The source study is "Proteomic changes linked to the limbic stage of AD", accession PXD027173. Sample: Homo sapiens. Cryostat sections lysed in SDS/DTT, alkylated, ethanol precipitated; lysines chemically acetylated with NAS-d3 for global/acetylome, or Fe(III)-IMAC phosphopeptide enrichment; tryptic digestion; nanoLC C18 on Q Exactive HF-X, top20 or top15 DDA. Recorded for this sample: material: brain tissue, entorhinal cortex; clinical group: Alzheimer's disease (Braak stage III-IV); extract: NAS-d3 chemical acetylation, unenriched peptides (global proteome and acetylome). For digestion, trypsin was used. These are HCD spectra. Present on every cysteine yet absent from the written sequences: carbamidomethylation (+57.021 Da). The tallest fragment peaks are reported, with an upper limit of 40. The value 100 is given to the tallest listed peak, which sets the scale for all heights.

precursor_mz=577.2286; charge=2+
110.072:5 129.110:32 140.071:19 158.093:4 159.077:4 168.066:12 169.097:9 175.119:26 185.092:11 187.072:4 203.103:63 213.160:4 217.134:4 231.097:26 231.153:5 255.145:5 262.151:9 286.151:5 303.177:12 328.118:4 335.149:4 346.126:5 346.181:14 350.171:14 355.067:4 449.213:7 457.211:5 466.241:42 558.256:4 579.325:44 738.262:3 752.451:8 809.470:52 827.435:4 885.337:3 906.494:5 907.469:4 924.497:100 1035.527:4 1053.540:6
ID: GNPFQCDCR
How sure: good
Elemental formula: C45H68N16O16S2 | Monoisotopic mass: 1152.4441 Da | Error: -1.2 ppm | Cleavages seen: 4 of 8 | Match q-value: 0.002 | From protein: Leucine-rich repeat LGI family member 4 (LGI4, Q8N135) | Protein positions: 157-165 | Neutral mass: 1152.443 Da | Order taken from the database: G1-P3, Q5-D7
Peak assignments:
ion	m/z
y1+	175.119
y2+	335.149
y1-NH3+	158.093
y5+	738.262
y6+	885.337